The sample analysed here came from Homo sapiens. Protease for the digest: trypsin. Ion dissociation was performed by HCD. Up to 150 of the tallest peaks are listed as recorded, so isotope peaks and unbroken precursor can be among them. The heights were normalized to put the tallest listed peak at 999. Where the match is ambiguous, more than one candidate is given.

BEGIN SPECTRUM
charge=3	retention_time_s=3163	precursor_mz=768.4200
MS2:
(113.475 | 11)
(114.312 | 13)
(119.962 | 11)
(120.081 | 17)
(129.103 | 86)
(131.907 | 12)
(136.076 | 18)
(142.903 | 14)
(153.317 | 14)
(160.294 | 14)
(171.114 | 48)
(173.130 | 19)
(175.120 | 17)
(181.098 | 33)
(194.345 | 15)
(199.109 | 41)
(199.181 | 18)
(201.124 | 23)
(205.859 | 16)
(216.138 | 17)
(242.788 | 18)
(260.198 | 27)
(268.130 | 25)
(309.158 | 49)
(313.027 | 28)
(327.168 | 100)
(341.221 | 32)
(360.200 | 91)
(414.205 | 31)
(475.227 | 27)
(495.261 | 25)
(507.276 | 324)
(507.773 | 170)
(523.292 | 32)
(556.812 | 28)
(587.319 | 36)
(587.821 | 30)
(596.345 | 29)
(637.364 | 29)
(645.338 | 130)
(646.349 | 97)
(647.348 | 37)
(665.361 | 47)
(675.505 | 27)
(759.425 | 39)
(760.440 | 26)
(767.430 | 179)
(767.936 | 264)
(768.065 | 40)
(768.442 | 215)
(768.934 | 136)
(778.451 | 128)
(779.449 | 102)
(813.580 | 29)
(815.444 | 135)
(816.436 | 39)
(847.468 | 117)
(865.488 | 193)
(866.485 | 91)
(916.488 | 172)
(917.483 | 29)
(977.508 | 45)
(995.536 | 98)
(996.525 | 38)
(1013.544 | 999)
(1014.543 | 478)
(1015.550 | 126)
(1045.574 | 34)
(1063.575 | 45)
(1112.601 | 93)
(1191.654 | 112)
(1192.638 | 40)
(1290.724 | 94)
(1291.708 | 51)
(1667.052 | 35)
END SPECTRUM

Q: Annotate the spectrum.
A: 175.120 -> y1 +R | 360.200 -> y3 +GQ | 475.227 -> y4 +D | 645.338 -> y6 +GL | 815.444 -> y8 +GL | 916.488 -> y9 +T | 1013.544 -> y10 +P | 507.276 -> y10^2+ | 1112.601 -> y11 +V | 556.812 -> y11^2+ | 199.109 -> b2 +TP | 495.261 -> b5 +APQ | 665.361 -> b7 +GL | 778.451 -> b8 +L | 865.488 -> b9 +S | 1063.575 -> b11 +PT | 1191.654 -> b12 +Q | 1290.724 -> b13 +V | 995.536 -> y10-H2O | 996.525 -> y10-NH3 | 181.098 -> b2-H2O | 760.440 -> b8-H2O | 847.468 -> b9-H2O | 1045.574 -> b11-H2O | 171.114 -> a2 | 173.130 -> int LS-CO | 201.124 -> int LS | 309.158 -> int PTQ-H2O | 327.168 -> int PTQ | 341.221 -> int GLGL | 523.292 -> int PTQVP | 596.345 -> int PQGLLS | 507.773 -> y10^2+ iso1 | 779.449 -> b8 iso1 | 866.485 -> b9 iso1 | 1014.543 -> y10 iso1 | 1015.550 -> y10 iso2

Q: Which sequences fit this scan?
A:
1. TPAPQGLLSPTQVPTGLGLDGQR (98%)

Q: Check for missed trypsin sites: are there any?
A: Zero.

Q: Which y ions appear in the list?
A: y1, y3, y4, y6, y8, y9, y10 and y11.

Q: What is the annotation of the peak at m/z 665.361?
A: It is b7 at m/z 665.361: the first 7 residues (TPAPQGL), charge 1+.